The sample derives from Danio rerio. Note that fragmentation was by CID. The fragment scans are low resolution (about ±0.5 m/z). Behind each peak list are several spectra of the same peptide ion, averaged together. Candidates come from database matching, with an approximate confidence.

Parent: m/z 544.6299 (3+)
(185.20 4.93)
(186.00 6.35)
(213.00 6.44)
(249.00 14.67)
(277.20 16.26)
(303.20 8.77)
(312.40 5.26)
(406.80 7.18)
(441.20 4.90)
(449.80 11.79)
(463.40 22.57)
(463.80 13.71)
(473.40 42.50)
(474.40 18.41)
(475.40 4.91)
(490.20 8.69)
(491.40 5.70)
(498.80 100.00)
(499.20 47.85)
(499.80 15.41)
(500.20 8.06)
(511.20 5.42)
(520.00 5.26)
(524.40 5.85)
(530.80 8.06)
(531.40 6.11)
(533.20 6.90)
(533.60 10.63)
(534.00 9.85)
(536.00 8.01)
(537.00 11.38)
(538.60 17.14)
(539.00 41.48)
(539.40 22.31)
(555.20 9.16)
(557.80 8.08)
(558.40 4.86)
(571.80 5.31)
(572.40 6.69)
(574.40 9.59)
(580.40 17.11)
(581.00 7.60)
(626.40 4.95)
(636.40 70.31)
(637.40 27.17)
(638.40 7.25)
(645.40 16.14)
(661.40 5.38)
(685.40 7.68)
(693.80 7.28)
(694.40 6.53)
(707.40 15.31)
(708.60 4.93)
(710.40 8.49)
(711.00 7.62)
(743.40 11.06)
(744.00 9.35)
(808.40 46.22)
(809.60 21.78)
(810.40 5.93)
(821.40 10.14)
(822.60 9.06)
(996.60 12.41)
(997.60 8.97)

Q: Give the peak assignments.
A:
* 473.40 = y5
* 636.40 = y6 +Y
* 707.40 = y7 +A
* 821.40 = y8 +N
* 539.40 = y10^2 +QQ
* 710.40 = y13^2 +VNE
* 213.00 = b2 +VL
* 312.40 = b3 +V
* 555.20 = b5 +NE
* 463.40 = b8^2 +QQN
* 996.60 = b9 +A
* 498.80 = b9^2
* 580.40 = b10^2 +Y
* 693.80 = b13^2 +GVA
* 743.40 = b14^2 +V
* 185.20 = a2
* 539.00 = precursor-H2O^3
* 474.40 = y5 M+1
* 637.40 = y6 M+1
* 708.60 = y7 M+1
* 997.60 = b9 M+1

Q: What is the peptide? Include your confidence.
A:
  VLVNEQQNAYGVAVK: near certain

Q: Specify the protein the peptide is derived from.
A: Inactive all-trans-retinol 13,14-reductase (retsatl, B0S6C5), residues 317 to 331.

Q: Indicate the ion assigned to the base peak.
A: The annotation at m/z 498.80 is b9^2, which stands for the first 9 residues (VLVNEQQNA), charge 2+.